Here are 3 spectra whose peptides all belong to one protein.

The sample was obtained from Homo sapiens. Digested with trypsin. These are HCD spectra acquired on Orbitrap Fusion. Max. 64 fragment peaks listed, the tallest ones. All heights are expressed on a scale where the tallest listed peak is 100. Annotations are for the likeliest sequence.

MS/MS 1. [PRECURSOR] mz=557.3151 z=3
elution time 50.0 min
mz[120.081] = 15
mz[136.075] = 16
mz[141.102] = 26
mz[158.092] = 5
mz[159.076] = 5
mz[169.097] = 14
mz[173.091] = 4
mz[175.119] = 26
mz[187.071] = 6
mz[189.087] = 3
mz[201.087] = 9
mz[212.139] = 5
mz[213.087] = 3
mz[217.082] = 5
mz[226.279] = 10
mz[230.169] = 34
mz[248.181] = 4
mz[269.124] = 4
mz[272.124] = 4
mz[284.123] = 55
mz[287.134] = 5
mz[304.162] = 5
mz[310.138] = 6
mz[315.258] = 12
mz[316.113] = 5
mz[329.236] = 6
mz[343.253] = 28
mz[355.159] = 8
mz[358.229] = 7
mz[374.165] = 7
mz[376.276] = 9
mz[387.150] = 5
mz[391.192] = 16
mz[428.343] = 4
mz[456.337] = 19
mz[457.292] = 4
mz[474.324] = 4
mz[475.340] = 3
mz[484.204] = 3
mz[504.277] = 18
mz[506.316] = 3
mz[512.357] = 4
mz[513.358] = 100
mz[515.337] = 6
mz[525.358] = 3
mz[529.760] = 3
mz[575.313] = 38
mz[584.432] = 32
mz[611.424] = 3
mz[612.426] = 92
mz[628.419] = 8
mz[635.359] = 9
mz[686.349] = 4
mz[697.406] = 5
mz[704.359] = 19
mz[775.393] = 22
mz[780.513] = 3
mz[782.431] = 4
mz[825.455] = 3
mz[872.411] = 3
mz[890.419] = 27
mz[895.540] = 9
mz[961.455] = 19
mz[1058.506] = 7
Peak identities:
internal PA-CO 141.102
y1-NH3 158.092
internal AD-CO 159.076
internal PA 169.097
internal AE-CO 173.091
y1 175.119
internal AD 187.071
internal SE-CO 189.087
internal AE 201.087
internal SE 217.082
tag ion 230.169
internal AEA 272.124
internal PAD 284.123
y2-NH3 287.134
y2 304.162
a1 315.258
internal DAE 316.113
b1 343.253
internal PADA 355.159
y3-NH3 374.165
internal ADAE 387.150
y3 391.192
a2 428.343
b2 456.337
internal PADAE 484.204
y4 504.277
b3 513.358
y10²⁺ 529.760
y5 575.313
a4 584.432
b4 612.426
y6-H2O 686.349
y6 704.359
y7 775.393
b6 780.513
y8-H2O 872.411
y8 890.419
b7 895.540
y9 961.455
y10 1058.506
Potential peptides:
1. [TMT6plex]-LIGVPADAEALSER: 99%

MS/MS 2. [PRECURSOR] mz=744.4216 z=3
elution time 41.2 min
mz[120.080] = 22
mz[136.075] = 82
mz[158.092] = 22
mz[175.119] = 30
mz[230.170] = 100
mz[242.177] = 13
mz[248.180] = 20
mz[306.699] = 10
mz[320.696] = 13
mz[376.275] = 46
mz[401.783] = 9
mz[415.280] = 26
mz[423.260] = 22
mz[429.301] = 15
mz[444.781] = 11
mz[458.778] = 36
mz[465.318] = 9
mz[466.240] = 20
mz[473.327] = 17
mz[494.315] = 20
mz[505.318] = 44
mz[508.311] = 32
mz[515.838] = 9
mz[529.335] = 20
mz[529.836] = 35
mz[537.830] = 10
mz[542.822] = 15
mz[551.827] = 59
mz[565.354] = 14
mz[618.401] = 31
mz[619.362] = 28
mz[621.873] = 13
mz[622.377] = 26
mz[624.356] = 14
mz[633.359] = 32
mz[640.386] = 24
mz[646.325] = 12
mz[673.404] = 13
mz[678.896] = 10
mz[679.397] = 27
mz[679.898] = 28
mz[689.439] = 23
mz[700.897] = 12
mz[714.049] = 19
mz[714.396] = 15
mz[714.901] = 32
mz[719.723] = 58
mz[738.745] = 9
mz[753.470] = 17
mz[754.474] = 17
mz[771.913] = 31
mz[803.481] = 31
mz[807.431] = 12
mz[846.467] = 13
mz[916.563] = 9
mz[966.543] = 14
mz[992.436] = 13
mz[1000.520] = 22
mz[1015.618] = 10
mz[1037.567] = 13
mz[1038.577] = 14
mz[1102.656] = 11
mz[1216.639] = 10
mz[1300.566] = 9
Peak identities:
immonium Y 136.075
tag ion 230.170
y1 376.275
b3²⁺ 423.260
b4²⁺ 458.778
y2 505.318
b5²⁺ 508.311
b6-H2O²⁺ 542.822
b6²⁺ 551.827
y3 618.401
b7-H2O²⁺ 624.356
b7²⁺ 633.359
y4 689.439
parent-NH3³⁺ 738.745
b9²⁺ 771.913
y5 803.481
b10²⁺ 807.431
y6 966.543
b5 1015.618
b6 1102.656
y8 1216.639
Potential peptides:
1. [TMT6plex]-EK[TMT6plex]EAVSYYNALEK[TMT6plex]: 99%

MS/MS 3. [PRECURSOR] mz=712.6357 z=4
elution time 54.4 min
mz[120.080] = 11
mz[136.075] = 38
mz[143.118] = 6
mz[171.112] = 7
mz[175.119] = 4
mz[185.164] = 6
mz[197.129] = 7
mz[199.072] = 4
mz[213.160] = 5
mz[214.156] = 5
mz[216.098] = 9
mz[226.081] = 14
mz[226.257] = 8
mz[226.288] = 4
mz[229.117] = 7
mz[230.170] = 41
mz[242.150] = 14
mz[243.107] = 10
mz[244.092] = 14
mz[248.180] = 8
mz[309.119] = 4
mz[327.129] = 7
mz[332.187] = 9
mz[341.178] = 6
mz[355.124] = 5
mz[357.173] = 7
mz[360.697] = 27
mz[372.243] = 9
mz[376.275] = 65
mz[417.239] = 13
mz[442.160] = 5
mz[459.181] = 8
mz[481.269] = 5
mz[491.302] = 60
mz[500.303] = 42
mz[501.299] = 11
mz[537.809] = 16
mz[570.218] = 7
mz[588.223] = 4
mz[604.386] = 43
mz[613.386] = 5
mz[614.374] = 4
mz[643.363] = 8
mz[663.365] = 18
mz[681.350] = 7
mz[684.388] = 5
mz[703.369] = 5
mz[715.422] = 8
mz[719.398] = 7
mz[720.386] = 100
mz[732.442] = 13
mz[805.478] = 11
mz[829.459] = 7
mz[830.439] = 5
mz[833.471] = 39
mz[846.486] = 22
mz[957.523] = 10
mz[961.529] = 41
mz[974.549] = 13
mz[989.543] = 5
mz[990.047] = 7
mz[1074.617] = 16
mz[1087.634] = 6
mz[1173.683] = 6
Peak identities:
immonium Y 136.075
internal GL-CO 143.118
internal GL 171.112
internal LV-CO 185.164
internal LV 213.160
internal LQ-CO 214.156
internal SQ 216.098
internal NE-H2O 226.081
internal VE 229.117
tag ion 230.170
internal LQ 242.150
internal QN 243.107
internal NE 244.092
b2 372.243
y1 376.275
internal ESQN 459.181
y2 491.302
b3 500.303
y3 604.386
b4 663.365
y4-NH3 715.422
b5 720.386
y4 732.442
a6 805.478
y5-NH3 829.459
b6 833.471
y5 846.486
y6-NH3 957.523
b7 961.529
y6 974.549
b8 1074.617
y7 1087.634
b9 1173.683
Potential peptides:
1. [TMT6plex]-AAQYGLQLVESQNELQNQLDK[TMT6plex]: 99%

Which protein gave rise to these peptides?
Protein Spindly (SPDL1, Q96EA4).

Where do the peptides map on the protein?
AAQYGLQLVESQNELQNQLDK (23-43), EKEAVSYYNALEK (216-228), LIGVPADAEALSER (535-548).

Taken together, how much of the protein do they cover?
That is 48 of 605 residues, so 8%.